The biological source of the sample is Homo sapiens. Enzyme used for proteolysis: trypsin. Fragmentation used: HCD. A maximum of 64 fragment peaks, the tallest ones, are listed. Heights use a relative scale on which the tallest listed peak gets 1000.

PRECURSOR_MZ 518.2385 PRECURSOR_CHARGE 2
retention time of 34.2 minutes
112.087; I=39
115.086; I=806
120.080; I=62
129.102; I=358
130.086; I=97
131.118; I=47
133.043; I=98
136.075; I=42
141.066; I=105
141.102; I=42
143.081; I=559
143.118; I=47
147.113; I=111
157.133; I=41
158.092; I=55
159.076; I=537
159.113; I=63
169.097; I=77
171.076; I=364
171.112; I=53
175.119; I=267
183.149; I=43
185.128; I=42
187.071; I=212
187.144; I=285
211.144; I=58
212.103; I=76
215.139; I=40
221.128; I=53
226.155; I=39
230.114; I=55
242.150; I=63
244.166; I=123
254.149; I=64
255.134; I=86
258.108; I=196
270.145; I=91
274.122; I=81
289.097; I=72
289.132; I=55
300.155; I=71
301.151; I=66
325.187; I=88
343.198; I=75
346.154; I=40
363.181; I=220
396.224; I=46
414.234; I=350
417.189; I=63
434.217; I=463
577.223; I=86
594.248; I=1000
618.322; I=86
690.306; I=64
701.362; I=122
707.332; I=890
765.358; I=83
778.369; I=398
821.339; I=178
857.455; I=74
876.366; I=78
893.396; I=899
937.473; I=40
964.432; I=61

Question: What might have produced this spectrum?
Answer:
1. AAN(+0.98)ALC(+57.02)AGMR (confident)

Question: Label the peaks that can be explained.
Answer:
  112.087 R-17 immonium
  115.086 a2
  133.043 C(cam) immonium
  143.081 b2
  157.133 int. AL-28
  158.092 y1-17
  159.076 int. AN(+0.98)-28
  175.119 y1
  185.128 int. AL
  187.071 int. AN(+0.98)
  230.114 a3
  258.108 b3
  274.122 int. LC(+57.02)
  289.097 int. C(+57.02)AG
  289.132 y2-17
  300.155 int. N(+0.98)AL
  346.154 y3-17
  363.181 y3
  417.189 y4-17
  434.217 y4
  577.223 y5-17
  594.248 y5
  690.306 y6-17
  707.332 y6
  778.369 y7
  876.366 y8-17
  893.396 y8
  964.432 y9

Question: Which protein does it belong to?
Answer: Intelectin-1 (ITLN1, Q8WWA0), residues 246 to 255.

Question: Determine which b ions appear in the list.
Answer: b2 and b3.

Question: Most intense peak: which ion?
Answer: m/z 594.248 represents y5, namely the last 5 residues (CAGMR), charge 1+.